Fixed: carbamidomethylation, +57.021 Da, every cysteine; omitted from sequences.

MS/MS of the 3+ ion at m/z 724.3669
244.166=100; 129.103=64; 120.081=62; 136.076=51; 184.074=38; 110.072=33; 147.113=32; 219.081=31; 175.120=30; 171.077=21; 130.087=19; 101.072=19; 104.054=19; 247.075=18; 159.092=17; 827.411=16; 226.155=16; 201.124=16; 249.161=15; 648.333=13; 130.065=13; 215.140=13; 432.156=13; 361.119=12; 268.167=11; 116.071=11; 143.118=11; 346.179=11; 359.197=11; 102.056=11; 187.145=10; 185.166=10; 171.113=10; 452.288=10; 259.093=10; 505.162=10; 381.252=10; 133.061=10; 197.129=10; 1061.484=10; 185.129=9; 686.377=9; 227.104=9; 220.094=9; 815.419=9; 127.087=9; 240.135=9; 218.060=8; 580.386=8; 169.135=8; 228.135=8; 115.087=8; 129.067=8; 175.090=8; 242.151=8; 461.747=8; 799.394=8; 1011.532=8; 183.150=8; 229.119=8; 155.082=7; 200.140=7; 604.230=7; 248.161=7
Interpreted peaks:
147.11 → y1 +K
244.17 → y2 +P
359.20 → y3 +D
686.38 → y6 +EVV
815.42 → y7 +E
1061.48 → y9 +DM
247.08 → b2 +DM
361.12 → b3 +N
432.16 → b4 +A
827.41 → b8
1011.53 → b10 +LA
129.10 → y1-H2O
130.09 → y1-NH3
226.16 → y2-H2O
461.75 → b9-H2O^2
219.08 → a2
268.17 → internal-PGL
381.25 → internal-PGLL
452.29 → internal-PGLLA
505.16 → internal-DMEE
102.06 → E immonium
104.05 → M immonium
Candidate: DMNAKPGLLAVDMEEVVDPK [good, 90%]
Molecular formula: C93H155N23O32S2 | Calculated monoisotopic mass: 2170.0650 Da | Taxon: Neurospora crassa | Stretches of unproven order: D1-M2, K5-L8, L9-A10, D12-M13, E15-V17

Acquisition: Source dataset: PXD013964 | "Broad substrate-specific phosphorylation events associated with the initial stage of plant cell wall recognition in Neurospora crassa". organism=Neurospora crassa. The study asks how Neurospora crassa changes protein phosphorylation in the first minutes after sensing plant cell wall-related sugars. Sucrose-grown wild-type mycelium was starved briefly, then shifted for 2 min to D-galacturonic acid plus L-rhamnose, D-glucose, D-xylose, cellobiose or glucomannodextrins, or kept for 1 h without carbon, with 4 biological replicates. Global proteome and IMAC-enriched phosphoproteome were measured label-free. Experimental condition: strain: FGSC 2489; genotype: wild type; medium: Vogel's salts, pre-grown on 2% sucrose; treatment: cellobiose; dose: 0.5%; time: 2 minute. The peptides result from digestion with trypsin. Run on Q Exactive.